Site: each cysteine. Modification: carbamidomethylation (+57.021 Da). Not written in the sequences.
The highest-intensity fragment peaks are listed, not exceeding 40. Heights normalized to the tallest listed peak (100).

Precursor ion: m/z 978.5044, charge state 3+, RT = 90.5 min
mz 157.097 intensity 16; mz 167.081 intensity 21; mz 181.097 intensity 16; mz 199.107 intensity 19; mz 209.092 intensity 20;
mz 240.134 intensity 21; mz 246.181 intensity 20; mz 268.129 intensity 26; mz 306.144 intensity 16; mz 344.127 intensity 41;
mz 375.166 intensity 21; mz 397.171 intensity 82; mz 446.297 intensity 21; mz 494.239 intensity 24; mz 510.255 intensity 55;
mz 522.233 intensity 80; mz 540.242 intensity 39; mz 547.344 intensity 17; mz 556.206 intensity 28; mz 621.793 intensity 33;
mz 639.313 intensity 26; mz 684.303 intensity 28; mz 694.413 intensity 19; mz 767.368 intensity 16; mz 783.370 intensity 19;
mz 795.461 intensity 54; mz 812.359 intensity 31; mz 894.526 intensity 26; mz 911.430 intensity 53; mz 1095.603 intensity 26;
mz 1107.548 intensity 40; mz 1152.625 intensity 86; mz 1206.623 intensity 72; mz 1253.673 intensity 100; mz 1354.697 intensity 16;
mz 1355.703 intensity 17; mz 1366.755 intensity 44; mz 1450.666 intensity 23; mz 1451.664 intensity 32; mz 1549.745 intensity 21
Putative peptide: EPPSFVQKPDPMDVLTGSNVTFTSIVK [90%]
PTMs: none | Calculated monoisotopic mass: 2932.4892 Da | Precursor mass error: +0.7 ppm | Backbone bonds with an ion: 10 of 26 | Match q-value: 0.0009 | Source protein: Titin (Ttn, A2ASS6) | Residues: 8661-8687 | Taxon: Mus musculus | Stretches of unproven order: E1-V14, S18-N19, S24-I25, V26-K27
Identified fragments: 1253.67 = y12, 1152.63 = y11, 795.46 = y7, 911.43 = b17-17(2+), 1366.76 = y13, 344.13 = internal DPM, 1107.55 = b10-18, 540.24 = b5-18, 1451.66 = b13-18 M+1, 556.21 = internal PDPMD, 894.53 = y8, 1095.60 = y10, 639.31 = b6-18, 1450.67 = b13-18, 1549.75 = b14-18, 446.30 = y4, 246.18 = y2, 209.09 = b2-18, 694.41 = y6, 199.11 = a2, 547.34 = y5, 306.14 = b3-18, 767.37 = b7-18

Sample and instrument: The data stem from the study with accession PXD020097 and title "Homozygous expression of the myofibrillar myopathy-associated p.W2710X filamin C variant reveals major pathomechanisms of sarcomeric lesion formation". Source species: Mus musculus. Protein cleavage by trypsin. The mass spectrometer was Q Exactive.